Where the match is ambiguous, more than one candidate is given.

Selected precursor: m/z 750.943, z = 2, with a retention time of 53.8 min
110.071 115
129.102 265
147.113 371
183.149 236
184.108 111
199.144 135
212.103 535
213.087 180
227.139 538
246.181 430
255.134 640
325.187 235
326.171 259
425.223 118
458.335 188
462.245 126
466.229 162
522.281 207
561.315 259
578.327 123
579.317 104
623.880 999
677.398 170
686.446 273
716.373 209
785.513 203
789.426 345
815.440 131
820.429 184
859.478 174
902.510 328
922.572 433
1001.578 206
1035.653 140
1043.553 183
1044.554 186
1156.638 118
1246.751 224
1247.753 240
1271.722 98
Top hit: (+26)-IDPNIHVIDLVVK (confidence 0.85)
Protein match: Peptidase T (pepT, A0A2A6EH26); Location: 324-336; Species: Prevotella intermedia; Precursor neutral mass: 1499.871 Da; Stretches of unproven order: I1-D2, P3-N4, I8-D9
Fragment annotation: 147.113: y1; 246.181: y2; 458.335: y4; 686.446: y6; 785.513: y7; 922.572: y8; 1035.653: y9; 1246.751: y11; 623.880: y11++; 255.134: b2; 466.229: b4; 579.317: b5; 716.373: b6; 815.440: b7; 1043.553: b9; 522.281: b9++; 1156.638: b10; 129.102: y1-H2O; 227.139: a2; 184.108: internal PN-CO; 199.144: internal VV; 212.103: internal PN; 213.087: internal DP; 325.187: internal PNI; 462.245: internal PNIH; 561.315: internal PNIHV; 110.071: imm. H; 1044.554: b9 M+1; 1247.753: y11 M+1

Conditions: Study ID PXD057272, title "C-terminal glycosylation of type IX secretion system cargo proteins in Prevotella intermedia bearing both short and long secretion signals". Sample source (organism): Prevotella intermedia ATCC 25611 = DSM 20706. Conditions of this sample: strain: ATCC 25611; medium: brain-heart infusion and tryptic soy broth with hemin, vitamin K and cysteine; time: 24 h growth. The protease used was trypsin. Tandem mass spectra were obtained on Orbitrap Fusion Lumos.